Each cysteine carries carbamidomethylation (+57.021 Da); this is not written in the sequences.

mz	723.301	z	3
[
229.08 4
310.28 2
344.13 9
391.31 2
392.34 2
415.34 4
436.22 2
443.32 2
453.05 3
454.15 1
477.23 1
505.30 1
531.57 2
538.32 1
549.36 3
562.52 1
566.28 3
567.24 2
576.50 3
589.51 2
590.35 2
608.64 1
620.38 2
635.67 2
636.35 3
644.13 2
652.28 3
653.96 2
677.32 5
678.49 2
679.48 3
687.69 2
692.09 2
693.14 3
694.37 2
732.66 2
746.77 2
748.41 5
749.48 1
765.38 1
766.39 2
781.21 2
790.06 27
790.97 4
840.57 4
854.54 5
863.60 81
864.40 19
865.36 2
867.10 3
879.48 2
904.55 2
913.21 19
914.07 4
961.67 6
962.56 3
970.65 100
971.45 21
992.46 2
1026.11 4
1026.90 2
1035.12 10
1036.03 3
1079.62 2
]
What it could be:
1. VEDVFDCSHSEDAGAICEK [0.99]
Modifications: only the fixed ones
Molecular formula: C88H134N24O36S2
Explained intensity: 66%
Bonds covered: 12 of 18
Residues whose order the peaks leave open: D6-C7, S8-S10, E11-D12, C17-K19
Peaks accounted for:
229.08,b2+
344.13,b3+
436.22,y3+
443.32,b4+
549.36,y4+
590.35,b5+
620.38,y5+
652.28,y12++
677.32,y6+
678.49,y6+ iso1
748.41,y7+
749.48,y7+ iso1
790.06,y14++
863.60,y15++
867.10,b16++
913.21,y16++
970.65,y17++
992.46,y9+
1035.12,y18++

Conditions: Digested with trypsin. These are CID spectra acquired on LTQ Orbitrap Velos. MS2 resolution: low (0.5 m/z tolerance).